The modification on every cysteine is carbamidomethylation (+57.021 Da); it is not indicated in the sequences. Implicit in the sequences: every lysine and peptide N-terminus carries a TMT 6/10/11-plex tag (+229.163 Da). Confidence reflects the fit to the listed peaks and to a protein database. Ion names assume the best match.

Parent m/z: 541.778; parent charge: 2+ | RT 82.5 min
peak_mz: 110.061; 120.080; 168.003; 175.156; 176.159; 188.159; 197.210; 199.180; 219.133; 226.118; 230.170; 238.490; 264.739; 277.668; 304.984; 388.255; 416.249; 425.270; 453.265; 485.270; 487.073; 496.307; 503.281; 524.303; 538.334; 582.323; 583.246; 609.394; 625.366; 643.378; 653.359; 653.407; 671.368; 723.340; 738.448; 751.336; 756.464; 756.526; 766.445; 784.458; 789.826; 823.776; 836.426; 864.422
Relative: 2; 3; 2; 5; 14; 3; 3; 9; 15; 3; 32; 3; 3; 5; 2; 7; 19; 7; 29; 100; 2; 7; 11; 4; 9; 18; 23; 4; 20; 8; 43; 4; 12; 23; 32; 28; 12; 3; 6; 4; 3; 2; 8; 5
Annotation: y2 (219.13), intact tag (230.17), a1 (388.26), b1 (416.25), b2-H3PO4 (485.27), b3-H3PO4 (582.32), b2 (583.25), b4-H3PO4 (653.36), a4 (723.34), b4 (751.34), b5-H3PO4 (766.45), a5 (836.43), b5 (864.42)
Putative peptide: WS(ph)PAIIS
Confidence: 0.99
Lower-ranked matches: none close
Modifications: phosphorylation on S2
Formula: C45[13C]4H77N9[15N]O15P
Theoretical neutral mass: 1081.5412 Da
Intensity explained: 59%
Cleavages seen: 4 of 6
Protein match: Cyclin-Y (CCNY, Q8ND76)
Position in protein: 335-341
Measured neutral mass: 1081.541 Da
Order not shown by the fragments: P3-A4, I6-S7

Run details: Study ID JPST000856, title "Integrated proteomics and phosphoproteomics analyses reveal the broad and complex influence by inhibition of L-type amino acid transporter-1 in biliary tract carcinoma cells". Sample: Homo sapiens. Conditions of this sample: strain: KKU-213; material: biliary tract cancer cells; extract: IMAC phosphopeptide enrichment. Enzymatic digestion was performed using trypsin. Instrument | Q Exactive.